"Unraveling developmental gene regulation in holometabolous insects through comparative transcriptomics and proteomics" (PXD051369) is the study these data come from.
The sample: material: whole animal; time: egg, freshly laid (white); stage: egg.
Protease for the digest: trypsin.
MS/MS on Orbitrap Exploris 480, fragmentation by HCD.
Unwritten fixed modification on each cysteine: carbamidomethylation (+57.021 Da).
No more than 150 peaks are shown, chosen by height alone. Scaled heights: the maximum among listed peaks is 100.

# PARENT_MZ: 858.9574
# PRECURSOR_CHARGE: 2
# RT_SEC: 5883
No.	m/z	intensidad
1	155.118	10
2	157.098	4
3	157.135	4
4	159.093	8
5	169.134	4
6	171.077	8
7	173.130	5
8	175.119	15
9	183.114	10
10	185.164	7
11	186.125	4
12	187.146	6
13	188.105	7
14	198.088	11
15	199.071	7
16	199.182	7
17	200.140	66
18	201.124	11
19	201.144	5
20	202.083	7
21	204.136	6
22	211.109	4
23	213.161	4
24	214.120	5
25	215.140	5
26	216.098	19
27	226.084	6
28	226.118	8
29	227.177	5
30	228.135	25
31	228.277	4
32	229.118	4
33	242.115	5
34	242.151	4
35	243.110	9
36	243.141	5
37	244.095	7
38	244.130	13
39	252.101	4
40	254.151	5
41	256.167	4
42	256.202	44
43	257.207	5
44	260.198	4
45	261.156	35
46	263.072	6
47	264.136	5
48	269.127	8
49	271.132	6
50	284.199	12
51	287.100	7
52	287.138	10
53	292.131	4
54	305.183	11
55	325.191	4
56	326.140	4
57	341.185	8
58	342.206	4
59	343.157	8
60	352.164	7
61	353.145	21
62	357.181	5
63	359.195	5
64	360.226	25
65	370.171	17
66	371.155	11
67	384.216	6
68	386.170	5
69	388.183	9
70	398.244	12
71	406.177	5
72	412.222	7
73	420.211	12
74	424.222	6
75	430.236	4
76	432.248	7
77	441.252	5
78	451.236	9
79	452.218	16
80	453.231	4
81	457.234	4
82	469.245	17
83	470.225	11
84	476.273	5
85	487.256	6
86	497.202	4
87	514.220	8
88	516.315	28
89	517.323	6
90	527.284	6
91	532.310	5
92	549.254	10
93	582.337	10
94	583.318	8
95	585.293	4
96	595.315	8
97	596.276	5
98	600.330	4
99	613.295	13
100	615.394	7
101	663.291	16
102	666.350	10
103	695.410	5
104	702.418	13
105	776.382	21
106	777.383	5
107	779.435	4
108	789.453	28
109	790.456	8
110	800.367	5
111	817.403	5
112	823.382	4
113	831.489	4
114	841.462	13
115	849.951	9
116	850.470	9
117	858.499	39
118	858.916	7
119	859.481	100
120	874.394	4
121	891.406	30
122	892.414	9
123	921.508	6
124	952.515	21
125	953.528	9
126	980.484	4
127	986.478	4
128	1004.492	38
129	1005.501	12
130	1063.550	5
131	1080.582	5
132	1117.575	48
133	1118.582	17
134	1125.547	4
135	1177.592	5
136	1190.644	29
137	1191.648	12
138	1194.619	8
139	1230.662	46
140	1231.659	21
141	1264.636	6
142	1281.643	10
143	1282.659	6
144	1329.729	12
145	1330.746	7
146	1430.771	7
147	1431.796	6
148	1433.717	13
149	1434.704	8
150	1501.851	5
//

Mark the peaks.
{"204.136": "y2", "305.183": "y3", "420.211": "y4", "549.254": "y5", "663.291": "y6", "776.382": "y7", "891.406": "y8", "1004.492": "y9", "1117.575": "y10", "1230.662": "y11", "1329.729": "y12", "1430.771": "y13", "216.098": "b2", "287.138": "b3", "388.183": "b4", "487.256": "b5", "600.330": "b6", "186.125": "y2-H2O", "986.478": "y9-H2O", "198.088": "b2-H2O", "199.071": "b2-NH3", "269.127": "b3-H2O", "370.171": "b4-H2O", "371.155": "b4-NH3", "469.245": "b5-H2O", "470.225": "b5-NH3", "583.318": "b6-NH3", "695.410": "b7-H2O", "188.105": "a2", "849.951": "p-H2O 2+", "342.206": "int ILD", "357.181": "int LNE", "359.195": "int SATV", "777.383": "y7 isotope", "892.414": "y8 isotope", "1005.501": "y9 isotope", "1118.582": "y10 isotope", "1231.659": "y11 isotope"}

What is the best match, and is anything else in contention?
QSATVIILDLNEDTGK
ID confidence: 99%